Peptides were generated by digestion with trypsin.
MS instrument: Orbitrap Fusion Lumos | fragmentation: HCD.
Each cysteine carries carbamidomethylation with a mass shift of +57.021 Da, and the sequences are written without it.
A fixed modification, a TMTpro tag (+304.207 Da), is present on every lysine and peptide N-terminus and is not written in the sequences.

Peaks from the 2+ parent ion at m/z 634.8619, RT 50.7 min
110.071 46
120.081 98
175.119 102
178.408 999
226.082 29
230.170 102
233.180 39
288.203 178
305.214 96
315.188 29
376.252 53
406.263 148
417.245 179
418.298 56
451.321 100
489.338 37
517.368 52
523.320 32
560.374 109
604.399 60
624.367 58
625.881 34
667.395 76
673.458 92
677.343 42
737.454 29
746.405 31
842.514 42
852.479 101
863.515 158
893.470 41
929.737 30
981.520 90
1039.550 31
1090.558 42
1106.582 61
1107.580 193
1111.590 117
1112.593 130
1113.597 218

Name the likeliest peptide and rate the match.
AFTLDELR
Confidence: 0.99
Alternative assignments: none in contention

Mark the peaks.
immonium F at 120.081, y1+ at 175.119, y2+ at 288.203, whole tag at 305.214, b1+ at 376.252, y3+ at 417.245, b2+ at 523.320, b3+ at 624.367, b4+ at 737.454, y6+ at 746.405, b5+ at 852.479, y7+ at 893.470, b6+ at 981.520

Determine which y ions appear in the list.
y1, y2, y3, y6 and y7.

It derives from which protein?
Melanotransferrin (MELTF, P08582), residues 464 to 471.

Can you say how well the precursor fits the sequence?
Calculation gives m/z 634.8621, hence an error of -0.4 ppm.